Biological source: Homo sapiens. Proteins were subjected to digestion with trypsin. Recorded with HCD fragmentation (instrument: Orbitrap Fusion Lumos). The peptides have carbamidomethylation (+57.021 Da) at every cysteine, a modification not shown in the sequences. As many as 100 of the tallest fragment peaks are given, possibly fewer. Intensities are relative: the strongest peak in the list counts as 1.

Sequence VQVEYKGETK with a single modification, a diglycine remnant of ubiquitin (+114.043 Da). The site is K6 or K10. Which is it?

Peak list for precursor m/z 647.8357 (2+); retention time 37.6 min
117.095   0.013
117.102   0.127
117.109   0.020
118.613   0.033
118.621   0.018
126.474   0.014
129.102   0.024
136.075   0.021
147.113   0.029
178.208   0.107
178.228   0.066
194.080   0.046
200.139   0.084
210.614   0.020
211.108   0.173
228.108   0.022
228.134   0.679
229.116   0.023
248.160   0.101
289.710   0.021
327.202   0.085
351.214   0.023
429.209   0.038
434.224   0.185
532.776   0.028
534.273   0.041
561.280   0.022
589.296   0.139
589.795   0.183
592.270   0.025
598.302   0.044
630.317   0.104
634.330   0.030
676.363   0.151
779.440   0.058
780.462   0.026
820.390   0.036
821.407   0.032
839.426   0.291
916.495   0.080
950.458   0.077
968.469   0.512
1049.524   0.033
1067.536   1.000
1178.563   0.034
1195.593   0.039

y1+ at 147.113, y2+ at 248.160 and y4+ at 434.224 can be matched with the modification on K6, but not with it on K10. Site assignment: K6 (VQVEYK(gg)GETK).

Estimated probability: 99%
Ions assigned:
  147.113 y1+
  248.160 y2+
  434.224 y4+
  676.363 y5+
  839.426 y6+
  968.469 y7+
  1067.536 y8+
  534.273 y8++
  1195.593 y9+
  598.302 y9++
  228.134 b2+
  327.202 b3+
  129.102 y1-H2O+
  821.407 y6-H2O+
  950.458 y7-H2O+
  1049.524 y8-H2O+
  1178.563 y9-NH3+
  589.296 y9-H2O++
  211.108 b2-NH3+
  200.139 a2+
  429.209 internal-K(gg)GE
  592.270 internal-EYK(gg)G
  136.075 Imm-Y
  589.795 y9-H2O++ isotope